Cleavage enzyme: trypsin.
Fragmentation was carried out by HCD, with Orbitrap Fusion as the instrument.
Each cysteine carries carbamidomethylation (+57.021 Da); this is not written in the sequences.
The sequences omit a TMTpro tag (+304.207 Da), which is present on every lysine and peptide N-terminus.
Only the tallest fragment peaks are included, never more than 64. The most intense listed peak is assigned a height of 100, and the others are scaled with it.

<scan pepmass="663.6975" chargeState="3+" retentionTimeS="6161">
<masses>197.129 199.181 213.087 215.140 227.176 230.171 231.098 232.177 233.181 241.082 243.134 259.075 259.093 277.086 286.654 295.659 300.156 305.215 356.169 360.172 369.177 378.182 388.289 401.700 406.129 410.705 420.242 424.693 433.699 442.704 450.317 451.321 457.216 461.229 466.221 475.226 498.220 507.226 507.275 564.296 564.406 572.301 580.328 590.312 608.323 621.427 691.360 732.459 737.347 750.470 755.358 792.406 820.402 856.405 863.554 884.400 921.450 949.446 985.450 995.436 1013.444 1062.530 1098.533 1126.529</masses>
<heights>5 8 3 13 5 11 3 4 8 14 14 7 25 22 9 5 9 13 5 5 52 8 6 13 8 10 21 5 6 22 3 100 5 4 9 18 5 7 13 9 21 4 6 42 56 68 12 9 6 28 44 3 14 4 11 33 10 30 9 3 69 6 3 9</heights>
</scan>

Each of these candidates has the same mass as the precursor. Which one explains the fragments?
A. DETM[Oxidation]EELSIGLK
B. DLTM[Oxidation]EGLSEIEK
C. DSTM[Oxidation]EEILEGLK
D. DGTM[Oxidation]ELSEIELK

Answer: C
Matched b and y ions stand at 4 for A, 2 for B, 12 for C and 3 for D.

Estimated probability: 99%
What each peak is: 451.321 = y1+; 564.406 = y2+; 621.427 = y3+; 750.470 = y4+; 863.554 = y5+; 420.242 = b1+; 507.275 = b2+; 608.323 = b3+; 755.358 = b4+; 884.400 = b5+; 1013.444 = b6+; 1126.529 = b7+; 732.459 = y4-H2O+; 590.312 = b3-H2O+; 691.360 = b4-CH4SO+; 737.347 = b4-H2O+; 820.402 = b5-CH4SO+; 949.446 = b6-CH4SO+; 995.436 = b6-H2O+; 1062.530 = b7-CH4SO+; 580.328 = a3+; 856.405 = a5+; 985.450 = a6+; 1098.533 = a7+; 199.181 = internal IL-CO; 215.140 = internal EI-CO; 227.176 = internal IL; 231.098 = internal EE-CO; 241.082 = internal EE-H2O; 243.134 = internal EI; 259.075 = internal M[Oxidation]E-H2O; 259.093 = internal EE; 277.086 = internal M[Oxidation]E; 300.156 = internal LEG; 406.129 = internal M[Oxidation]EE; 305.215 = intact tag